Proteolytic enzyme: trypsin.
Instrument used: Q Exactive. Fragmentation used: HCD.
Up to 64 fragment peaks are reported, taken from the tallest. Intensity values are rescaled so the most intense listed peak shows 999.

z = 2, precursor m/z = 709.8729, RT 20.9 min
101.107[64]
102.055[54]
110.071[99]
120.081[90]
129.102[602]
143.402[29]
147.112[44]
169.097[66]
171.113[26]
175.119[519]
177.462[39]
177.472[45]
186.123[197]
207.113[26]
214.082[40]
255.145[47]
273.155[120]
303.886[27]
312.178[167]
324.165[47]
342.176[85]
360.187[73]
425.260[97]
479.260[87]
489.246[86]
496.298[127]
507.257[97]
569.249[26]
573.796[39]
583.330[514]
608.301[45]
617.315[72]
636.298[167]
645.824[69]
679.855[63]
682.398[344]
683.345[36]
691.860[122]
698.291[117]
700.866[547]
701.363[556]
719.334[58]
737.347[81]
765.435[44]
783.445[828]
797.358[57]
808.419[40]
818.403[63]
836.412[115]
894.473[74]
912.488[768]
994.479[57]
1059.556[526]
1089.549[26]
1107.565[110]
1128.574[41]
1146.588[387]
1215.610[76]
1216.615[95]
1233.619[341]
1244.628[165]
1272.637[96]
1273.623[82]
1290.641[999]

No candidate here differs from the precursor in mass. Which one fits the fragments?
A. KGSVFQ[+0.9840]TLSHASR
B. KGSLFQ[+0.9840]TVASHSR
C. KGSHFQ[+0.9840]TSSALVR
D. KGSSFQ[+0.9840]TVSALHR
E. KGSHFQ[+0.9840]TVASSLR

Selected: D, KGSSFQ[+0.9840]TVSALHR.

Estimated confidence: 99%
Ions assigned: y12 1290.641 | y7 783.445 | y8 912.488 | parent-NH3^2 701.363 | parent-H2O^2 700.866 | y9 1059.556 | y1 175.119 | y5 583.330 | y10 1146.588 | y6 682.398 | y11 1233.619 | b2 186.123 | y2 312.178 | b6 636.298 | b12 1244.628 | y4 496.298 | b3 273.155 | b8 836.412 | b11 1107.565 | imm H 110.071 | y3 425.260 | b5 507.257 | y12-H2O 1272.637 | y11-H2O 13C 1216.615 | imm F 120.081 | a5 479.260 | b5-H2O 489.246 | b4-H2O 342.176 | y12-NH3 1273.623 | b7 737.347 | y11-H2O 1215.610 | y8-H2O 894.473 | b4 360.187 | y11^2 617.315 | y12^2 645.824 | b2-NH3 169.097 | a1 101.107 | b8-H2O 818.403 | b7-H2O 719.334 | b10 994.479 | b3-H2O 255.145 | a6 608.301 | y7-H2O 765.435 | y10-H2O 1128.574 | a8 808.419 | y10^2 573.796 | b11-H2O 1089.549